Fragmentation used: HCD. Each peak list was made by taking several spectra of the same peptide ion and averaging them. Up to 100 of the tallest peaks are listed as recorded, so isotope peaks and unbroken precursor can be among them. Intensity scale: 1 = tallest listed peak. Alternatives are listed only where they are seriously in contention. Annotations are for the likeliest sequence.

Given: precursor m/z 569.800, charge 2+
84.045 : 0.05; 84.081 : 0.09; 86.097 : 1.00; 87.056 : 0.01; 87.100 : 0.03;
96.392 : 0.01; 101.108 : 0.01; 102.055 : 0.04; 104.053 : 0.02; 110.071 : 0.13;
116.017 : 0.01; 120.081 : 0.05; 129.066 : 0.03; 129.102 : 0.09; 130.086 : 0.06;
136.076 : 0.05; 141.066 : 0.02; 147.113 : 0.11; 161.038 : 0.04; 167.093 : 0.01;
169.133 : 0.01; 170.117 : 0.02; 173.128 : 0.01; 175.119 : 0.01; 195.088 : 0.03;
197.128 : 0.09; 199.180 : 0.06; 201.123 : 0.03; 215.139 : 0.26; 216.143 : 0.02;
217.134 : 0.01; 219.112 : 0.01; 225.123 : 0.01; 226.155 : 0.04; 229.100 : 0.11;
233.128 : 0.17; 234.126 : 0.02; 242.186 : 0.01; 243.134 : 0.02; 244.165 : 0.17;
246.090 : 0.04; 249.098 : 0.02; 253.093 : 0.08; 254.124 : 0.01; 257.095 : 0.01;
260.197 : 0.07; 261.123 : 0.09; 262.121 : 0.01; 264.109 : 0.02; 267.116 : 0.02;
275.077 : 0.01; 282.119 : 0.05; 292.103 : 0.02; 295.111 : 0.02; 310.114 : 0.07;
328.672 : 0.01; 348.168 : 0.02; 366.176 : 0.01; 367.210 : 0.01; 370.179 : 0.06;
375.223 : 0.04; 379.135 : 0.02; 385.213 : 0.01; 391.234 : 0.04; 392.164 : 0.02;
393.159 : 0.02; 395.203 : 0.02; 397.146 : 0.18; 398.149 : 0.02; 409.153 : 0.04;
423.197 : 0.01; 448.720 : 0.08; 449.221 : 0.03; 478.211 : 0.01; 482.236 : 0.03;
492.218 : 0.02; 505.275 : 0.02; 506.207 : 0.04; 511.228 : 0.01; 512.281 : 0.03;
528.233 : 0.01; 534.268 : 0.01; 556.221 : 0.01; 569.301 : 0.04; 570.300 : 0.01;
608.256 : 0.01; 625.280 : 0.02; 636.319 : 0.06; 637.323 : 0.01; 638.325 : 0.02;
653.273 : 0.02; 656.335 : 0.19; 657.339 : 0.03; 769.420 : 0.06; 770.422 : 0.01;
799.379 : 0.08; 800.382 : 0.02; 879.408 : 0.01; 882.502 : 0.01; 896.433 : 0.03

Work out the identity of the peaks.
Imm-K-NH3 84.08
Imm-L/I 86.10
Imm-L/I isotope 87.10
Imm-K 101.11
Imm-H 110.07
a1 116.02
y1-H2O 129.10
y1-NH3 130.09
y1 147.11
int. GH-CO 167.09
int. IS-CO 173.13
int. GH 195.09
int. IS 201.12
a2 229.10
y2-H2O 242.19
int. HD 253.09
b2 257.10
y2 260.20
int. SGH-H2O 264.11
int. SGH 282.12
int. GHD 310.11
y6^2+ 328.67
int. HDL 366.18
b3 370.18
y3 375.22
y7^2+ 385.21
int. ISGH 395.20
int. SGHD 397.15
int. SGHD isotope 398.15
int. GHDL 423.20
y4 512.28
y6-H2O 638.33
y6 656.34
y6 isotope 657.34
y7 769.42
y7 isotope 770.42
b8 879.41
y8 882.50

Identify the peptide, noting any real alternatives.
C[+39.9949]ILISGHDLK 0.99

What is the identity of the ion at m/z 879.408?
The ion b8 gives the peak at m/z 879.408; it corresponds to the first 8 residues (CILISGHD), charge 1+.